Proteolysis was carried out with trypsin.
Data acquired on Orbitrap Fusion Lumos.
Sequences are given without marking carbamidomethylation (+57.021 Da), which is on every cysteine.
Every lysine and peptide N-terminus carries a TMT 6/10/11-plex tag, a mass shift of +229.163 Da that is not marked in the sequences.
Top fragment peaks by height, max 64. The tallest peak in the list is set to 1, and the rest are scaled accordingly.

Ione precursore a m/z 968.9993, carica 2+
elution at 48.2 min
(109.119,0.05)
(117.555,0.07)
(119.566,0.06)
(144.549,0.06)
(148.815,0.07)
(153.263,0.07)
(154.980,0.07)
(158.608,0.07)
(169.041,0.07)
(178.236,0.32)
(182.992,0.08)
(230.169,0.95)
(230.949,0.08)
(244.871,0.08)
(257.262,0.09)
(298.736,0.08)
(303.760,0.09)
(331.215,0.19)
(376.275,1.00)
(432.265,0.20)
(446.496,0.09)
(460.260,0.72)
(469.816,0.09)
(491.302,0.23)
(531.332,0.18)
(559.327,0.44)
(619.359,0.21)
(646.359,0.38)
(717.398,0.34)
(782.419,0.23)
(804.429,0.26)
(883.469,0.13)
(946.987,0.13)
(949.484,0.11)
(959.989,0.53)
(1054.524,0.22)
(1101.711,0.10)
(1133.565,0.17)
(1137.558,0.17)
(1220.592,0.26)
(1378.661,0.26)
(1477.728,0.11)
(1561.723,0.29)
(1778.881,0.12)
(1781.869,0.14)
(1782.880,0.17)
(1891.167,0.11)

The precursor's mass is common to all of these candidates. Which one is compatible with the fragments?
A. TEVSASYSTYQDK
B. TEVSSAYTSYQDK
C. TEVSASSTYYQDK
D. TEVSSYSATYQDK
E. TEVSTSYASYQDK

Result: A, TEVSASYSTYQDK.

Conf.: confident, 99%
Peak annotations:
| m/z | ion |
|---|---|
| 230.169 | intact tag |
| 331.215 | b1 |
| 376.275 | y1 |
| 432.265 | a2 |
| 460.260 | b2 |
| 491.302 | y2 |
| 531.332 | a3 |
| 559.327 | b3 |
| 619.359 | y3 |
| 646.359 | b4 |
| 717.398 | b5 |
| 782.419 | y4 |
| 804.429 | b6 |
| 883.469 | y5 |
| 949.484 | b7-H2O |
| 959.989 | precursor-H2O^2+ |
| 1054.524 | b8 |
| 1133.565 | y7 |
| 1137.558 | b9-H2O |
| 1220.592 | y8 |
| 1378.661 | y10 |
| 1477.728 | y11 |
| 1561.723 | b12 |